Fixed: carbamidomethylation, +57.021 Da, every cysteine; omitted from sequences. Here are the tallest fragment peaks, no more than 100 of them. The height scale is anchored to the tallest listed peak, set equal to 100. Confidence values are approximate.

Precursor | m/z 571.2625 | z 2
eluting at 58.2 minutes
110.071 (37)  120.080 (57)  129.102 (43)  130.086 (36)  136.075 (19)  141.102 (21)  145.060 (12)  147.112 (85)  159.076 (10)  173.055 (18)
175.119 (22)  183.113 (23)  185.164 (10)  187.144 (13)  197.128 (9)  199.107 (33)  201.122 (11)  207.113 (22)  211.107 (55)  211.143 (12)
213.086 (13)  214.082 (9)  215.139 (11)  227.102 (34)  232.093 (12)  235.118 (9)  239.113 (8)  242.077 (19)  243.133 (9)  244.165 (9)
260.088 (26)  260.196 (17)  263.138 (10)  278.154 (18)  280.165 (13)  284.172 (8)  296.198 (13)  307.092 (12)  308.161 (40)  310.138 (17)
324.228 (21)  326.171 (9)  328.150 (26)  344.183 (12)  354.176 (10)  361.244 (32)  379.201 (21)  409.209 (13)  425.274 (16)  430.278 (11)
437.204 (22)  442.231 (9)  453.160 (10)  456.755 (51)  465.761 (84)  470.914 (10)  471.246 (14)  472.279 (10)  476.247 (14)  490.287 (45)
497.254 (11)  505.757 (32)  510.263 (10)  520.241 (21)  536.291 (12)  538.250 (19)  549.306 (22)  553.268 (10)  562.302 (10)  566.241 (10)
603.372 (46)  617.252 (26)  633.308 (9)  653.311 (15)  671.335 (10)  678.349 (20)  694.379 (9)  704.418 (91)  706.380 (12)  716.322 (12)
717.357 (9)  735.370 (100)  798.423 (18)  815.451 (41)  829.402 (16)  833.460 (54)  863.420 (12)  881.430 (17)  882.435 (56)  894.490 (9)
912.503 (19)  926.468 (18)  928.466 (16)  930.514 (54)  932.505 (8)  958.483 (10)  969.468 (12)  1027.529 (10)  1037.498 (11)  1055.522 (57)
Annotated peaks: 120.080 F immonium; 129.102 y1-H2O; 130.086 y1-NH3; 145.060 a2; 147.112 y1; 173.055 b2; 232.093 a3; 242.077 b3-H2O; 260.088 b3; 278.154 y2; 379.201 y3; 549.306 y5; 678.349 y6; 717.357 y7-H2O; 735.370 y7; 882.435 y8; 969.468 y9
Assignment: DGSFGEGLTMK, probability 0.99
PTMs: none; Molecular formula: C48H76N12O18S; Calculated monoisotopic mass: 1140.5121 Da; Explained intensity: 25%; Bonds covered: 8 of 10; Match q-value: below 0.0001; Precursor neutral mass: 1140.510 Da; Order taken from the database: D1-G2, G7-L8

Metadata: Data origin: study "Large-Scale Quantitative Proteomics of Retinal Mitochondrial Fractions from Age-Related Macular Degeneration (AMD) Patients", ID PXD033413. Sample origin: Homo sapiens. Conditions of this sample: material: retinal pigment epithelium, organelle-enriched fraction; clinical group: early AMD (Minnesota Grading System stage 2). Digest: trypsin. Data acquired on Orbitrap Fusion Lumos.